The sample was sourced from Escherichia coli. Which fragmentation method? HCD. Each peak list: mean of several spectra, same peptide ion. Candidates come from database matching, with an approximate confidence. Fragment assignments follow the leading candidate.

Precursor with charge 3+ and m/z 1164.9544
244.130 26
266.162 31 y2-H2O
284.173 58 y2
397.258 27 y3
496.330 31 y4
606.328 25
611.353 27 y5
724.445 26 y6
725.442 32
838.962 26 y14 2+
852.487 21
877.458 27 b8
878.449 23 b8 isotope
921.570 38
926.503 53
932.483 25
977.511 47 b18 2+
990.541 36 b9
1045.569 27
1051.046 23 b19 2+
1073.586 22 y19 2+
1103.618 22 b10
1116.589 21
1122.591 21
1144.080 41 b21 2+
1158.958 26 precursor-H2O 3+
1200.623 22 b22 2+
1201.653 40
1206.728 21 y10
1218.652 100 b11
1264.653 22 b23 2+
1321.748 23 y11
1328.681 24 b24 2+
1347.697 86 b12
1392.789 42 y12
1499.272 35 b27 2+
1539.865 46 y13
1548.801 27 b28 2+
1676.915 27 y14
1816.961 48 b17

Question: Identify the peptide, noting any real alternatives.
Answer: RGTGQTLYILDEPTTGLHFADIQQLLDVLHK
Est. probability: 99%
Next best: none found

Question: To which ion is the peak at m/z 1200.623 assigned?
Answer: m/z 1200.623, ion b22 2+, the first 22 residues (RGTGQTLYILDEPTTGLHFADI), charge 2+.

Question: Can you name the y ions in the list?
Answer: y2, y3, y4, y5, y6, y10, y11, y12, y13, y14 and y19.

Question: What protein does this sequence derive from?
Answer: UvrABC system protein A (uvrA, P0A698), residues 847 to 877.

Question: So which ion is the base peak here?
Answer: The m/z 1218.652 peak is b11, meaning the first 11 residues (RGTGQTLYILD), charge 1+.